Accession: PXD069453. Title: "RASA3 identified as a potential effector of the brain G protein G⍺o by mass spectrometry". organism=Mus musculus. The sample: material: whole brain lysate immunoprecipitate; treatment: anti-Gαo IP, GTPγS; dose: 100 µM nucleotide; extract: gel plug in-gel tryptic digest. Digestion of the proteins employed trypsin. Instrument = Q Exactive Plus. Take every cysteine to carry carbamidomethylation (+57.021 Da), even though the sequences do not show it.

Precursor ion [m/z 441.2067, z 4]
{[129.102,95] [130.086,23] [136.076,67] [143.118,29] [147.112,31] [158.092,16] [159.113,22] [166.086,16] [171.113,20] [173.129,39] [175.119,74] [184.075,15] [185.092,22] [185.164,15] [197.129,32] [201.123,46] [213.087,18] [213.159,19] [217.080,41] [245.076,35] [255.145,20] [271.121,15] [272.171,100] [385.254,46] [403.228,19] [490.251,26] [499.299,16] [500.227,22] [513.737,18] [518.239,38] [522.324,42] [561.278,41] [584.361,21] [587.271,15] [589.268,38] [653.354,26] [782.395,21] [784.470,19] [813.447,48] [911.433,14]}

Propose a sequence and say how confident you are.
MRETAFDEEMHLPR - confident

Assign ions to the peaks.
175.12: y1, 272.17: y2, 385.25: y3, 653.35: y5, 782.40: y6, 911.43: y7, 513.74: y8(2+), 587.27: y9(2+), 518.24: b4, 589.27: b5, 158.09: y1-NH3, 255.15: y2-NH3, 271.12: b2-NH3, 500.23: b4-H2O, 561.28: a5

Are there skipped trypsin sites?
The sequence shows 1: after R2.